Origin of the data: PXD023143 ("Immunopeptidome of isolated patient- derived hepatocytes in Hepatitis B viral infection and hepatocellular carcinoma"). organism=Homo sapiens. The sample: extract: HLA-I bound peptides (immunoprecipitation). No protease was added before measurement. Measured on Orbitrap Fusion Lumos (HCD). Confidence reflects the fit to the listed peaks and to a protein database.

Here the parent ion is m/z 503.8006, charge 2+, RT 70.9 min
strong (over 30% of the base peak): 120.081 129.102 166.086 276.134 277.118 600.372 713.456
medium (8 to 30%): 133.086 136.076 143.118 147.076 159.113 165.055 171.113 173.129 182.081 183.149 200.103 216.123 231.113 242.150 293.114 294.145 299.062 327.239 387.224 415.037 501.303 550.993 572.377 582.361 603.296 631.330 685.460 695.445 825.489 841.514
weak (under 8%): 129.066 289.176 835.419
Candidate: KVVSSVLQF, 99%
Modified residues: none
Molecular formula: C47H79N11O13
Theoretical neutral mass: 1005.5859 Da
Error: +0.8 ppm
Intensity explained: 62%
Cleavages seen: 5 of 8
Source protein: Myosin-10 (MYH10, P35580)
Observed mass: 1005.587 Da
Peak labels: 120.081 = immonium F, 166.086 = y1, 242.150 = b5-H2O(2+), 276.134 = y2-H2O, 277.118 = y2-NH3, 294.145 = y2, 327.239 = b3, 387.224 = internal SSVL, 501.303 = b5, 572.377 = a6, 582.361 = b6-H2O, 600.372 = b6, 685.460 = a7, 695.445 = b7-H2O, 713.456 = b7, 841.514 = b8